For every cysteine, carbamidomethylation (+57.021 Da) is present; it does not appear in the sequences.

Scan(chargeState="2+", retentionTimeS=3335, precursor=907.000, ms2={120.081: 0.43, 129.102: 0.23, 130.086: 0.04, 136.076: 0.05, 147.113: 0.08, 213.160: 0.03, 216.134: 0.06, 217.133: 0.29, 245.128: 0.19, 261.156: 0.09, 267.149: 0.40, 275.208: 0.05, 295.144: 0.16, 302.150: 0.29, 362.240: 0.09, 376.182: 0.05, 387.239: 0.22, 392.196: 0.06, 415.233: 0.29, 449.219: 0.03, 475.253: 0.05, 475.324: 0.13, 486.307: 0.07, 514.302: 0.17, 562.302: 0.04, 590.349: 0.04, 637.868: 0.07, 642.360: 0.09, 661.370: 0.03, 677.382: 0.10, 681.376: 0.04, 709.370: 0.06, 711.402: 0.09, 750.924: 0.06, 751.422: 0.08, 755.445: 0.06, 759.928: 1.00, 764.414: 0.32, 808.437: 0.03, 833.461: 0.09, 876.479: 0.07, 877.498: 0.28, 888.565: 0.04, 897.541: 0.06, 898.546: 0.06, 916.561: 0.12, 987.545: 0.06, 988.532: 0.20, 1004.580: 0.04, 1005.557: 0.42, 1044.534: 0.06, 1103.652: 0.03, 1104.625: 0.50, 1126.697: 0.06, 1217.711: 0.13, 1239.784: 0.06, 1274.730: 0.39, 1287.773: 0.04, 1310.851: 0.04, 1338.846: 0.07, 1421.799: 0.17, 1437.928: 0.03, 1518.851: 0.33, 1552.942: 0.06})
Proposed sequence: FFPFGLVQLSSDLSKK
Posterior probability: 99%
Close rivals: nothing close
Modifications: none
From protein: Sialate O-acetylesterase (SIAE, Q9HAT2)
Position in protein: 315-330
Protein's organism: Homo sapiens
Measured neutral mass: 1811.985 Da
Assignments:
m/z 120.081: immonium F
m/z 129.102: y1-H2O
m/z 130.086: y1-NH3
m/z 147.113: y1
m/z 213.160: internal LV
m/z 216.134: internal SK
m/z 217.133: internal FP-CO
m/z 245.128: internal FP
m/z 267.149: a2
m/z 275.208: y2
m/z 295.144: b2
m/z 302.150: internal PFG
m/z 362.240: y3
m/z 392.196: b3
m/z 415.233: internal PFGL
m/z 449.219: internal FPFG
m/z 475.324: y4
m/z 514.302: internal PFGLV
m/z 590.349: y5
m/z 637.868: y12 2+
m/z 642.360: internal PFGLVQ
m/z 677.382: y6
m/z 681.376: a6
m/z 709.370: b6
m/z 711.402: y13 2+
m/z 750.924: y14-H2O 2+
m/z 751.422: y14-NH3 2+
m/z 759.928: y14 2+
m/z 764.414: y7
m/z 808.437: b7
m/z 833.461: y15 2+
m/z 877.498: y8
m/z 987.545: y9-H2O
m/z 988.532: y9-NH3
m/z 1005.557: y9
m/z 1104.625: y10
m/z 1217.711: y11
m/z 1274.730: y12
m/z 1421.799: y13
m/z 1518.851: y14

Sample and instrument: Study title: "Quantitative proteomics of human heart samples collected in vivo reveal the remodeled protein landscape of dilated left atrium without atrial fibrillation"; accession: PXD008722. The material is from Homo sapiens. Sample conditions: material: right atrium biopsy; clinical group: mitral valve regurgitation; fraction: 7. The proteins were cleaved with trypsin. The fragmentation method was HCD, and the measurements were made on Q Exactive.